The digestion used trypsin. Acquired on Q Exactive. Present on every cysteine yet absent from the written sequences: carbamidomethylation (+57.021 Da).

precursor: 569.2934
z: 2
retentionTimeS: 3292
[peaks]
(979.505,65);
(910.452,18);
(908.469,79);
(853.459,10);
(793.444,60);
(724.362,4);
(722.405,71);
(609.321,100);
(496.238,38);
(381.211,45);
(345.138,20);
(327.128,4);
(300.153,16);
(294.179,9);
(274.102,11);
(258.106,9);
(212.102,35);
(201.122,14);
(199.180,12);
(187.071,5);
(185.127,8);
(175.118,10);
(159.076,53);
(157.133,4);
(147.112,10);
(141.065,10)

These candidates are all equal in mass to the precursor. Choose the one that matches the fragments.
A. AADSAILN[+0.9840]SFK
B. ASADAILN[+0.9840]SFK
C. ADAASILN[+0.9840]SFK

B fits best.

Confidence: 99%
Fragment matches: 147.112 = y1, 294.179 = y2, 381.211 = y3, 496.238 = y4, 609.321 = y5, 722.405 = y6, 793.444 = y7, 908.469 = y8, 979.505 = y9, 159.076 = b2, 345.138 = b4, 141.065 = b2-H2O, 212.102 = b3-H2O, 327.128 = b4-H2O, 157.133 = internal-AI-CO, 185.127 = internal-AI, 187.071 = internal-AD, 258.106 = internal-ADA, 274.102 = internal-SAD, 300.153 = internal-DAI